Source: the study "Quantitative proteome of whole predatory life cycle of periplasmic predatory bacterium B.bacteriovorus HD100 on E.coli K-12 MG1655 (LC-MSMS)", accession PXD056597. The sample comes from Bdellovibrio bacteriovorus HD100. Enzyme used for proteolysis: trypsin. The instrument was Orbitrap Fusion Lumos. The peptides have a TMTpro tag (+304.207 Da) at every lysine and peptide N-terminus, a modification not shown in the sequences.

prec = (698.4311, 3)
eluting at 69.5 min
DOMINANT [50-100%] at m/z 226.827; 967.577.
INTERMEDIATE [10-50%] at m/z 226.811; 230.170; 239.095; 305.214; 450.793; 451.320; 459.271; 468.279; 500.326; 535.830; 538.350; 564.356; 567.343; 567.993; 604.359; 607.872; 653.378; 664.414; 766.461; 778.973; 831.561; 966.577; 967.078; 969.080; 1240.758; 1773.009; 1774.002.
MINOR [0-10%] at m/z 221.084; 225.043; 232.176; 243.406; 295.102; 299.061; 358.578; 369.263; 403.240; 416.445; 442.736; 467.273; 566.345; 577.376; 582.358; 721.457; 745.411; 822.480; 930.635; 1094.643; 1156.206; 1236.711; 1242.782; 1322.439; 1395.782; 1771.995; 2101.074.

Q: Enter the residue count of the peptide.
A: 10 residues in total.

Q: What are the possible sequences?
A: KYVQSLIDSK
Confidence: 99%
Competing matches: nothing close

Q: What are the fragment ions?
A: 305.21 -> whole tag, 369.26 -> b1++, 450.79 -> b2++, 451.32 -> y1, 500.33 -> b3++, 538.35 -> y2, 564.36 -> b4++, 607.87 -> b5++, 653.38 -> y3, 664.41 -> b6++, 766.46 -> y4, 966.58 -> y6, 1094.64 -> y7

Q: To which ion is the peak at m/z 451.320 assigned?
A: That's y1 at m/z 451.320, in other words the last residue (K), charge 1+.